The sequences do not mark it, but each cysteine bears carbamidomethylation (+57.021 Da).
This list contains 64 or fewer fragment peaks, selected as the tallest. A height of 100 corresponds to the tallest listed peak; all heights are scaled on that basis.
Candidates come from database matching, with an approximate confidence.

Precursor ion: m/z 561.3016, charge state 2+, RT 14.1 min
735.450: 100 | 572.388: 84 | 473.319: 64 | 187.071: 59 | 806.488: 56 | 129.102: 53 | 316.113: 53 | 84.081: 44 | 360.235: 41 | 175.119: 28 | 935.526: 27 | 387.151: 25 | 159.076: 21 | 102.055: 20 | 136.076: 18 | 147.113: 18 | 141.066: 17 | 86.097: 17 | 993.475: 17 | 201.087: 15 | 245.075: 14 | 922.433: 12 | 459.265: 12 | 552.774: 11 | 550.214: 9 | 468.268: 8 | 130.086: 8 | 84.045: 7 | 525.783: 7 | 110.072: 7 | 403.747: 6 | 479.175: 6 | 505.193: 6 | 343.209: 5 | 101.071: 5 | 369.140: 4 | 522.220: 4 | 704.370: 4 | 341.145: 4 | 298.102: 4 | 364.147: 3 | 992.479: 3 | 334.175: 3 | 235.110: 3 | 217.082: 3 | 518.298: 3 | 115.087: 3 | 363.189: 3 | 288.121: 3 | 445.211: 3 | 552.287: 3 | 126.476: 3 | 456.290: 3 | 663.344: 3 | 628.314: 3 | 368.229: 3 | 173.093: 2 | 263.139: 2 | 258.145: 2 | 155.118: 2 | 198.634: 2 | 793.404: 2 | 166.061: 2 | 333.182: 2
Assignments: 175.119 y1 +R | 360.235 y3 +GK | 473.319 y4 +I | 572.388 y5 +V | 735.450 y6 +Y | 368.229 y6^2 | 806.488 y7 +A | 403.747 y7^2 | 935.526 y8 +E | 468.268 y8^2 | 525.783 y9^2 +D | 187.071 b2 +AD | 316.113 b3 +E | 387.151 b4 +A | 550.214 b5 +Y | 343.209 y3-17 | 456.290 y4-17 | 459.265 y8-18^2 | 298.102 b3-18 | 369.140 b4-18 | 159.076 a2 | 288.121 a3 | 522.220 a5 | 173.093 EA-28 internal | 201.087 EA internal | 217.082 DE-28 internal | 235.110 AY internal | 245.075 DE internal | 263.139 YV internal | 334.175 AYV internal | 364.147 EAY internal | 479.175 DEAY internal | 84.045 imm. E-18 | 84.081 imm. K-17 | 86.097 imm. L/I | 102.055 imm. E | 136.076 imm. Y
Peptide candidates:
1. ADEAYVIGKR (99%)
Calculated mass: 1120.5877 Da | Precursor mass error: +0.9 ppm | Explained intensity: 80% | Backbone bonds with an ion: 8 of 9 | Source protein: Pyruvate carboxylase (SMACR_05967, A0A8S8ZUM7) | Residues: 65-74 | Organism: Sordaria macrospora | Observed mass: 1120.589 Da | Cleavage: one end was not made by the enzyme | Residues the ladder does not order: G8-K9

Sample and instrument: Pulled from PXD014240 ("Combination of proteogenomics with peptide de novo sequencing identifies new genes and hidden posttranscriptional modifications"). The specimen is from Sordaria macrospora. Sample conditions: strain: R19027 (wild type); genotype: wild type; genome: PRJNA391581; material: mycelium; time: 7 days; medium: BMM liquid medium; method: trypsin digestion, pH 8. Peptides were generated by digestion with trypsin.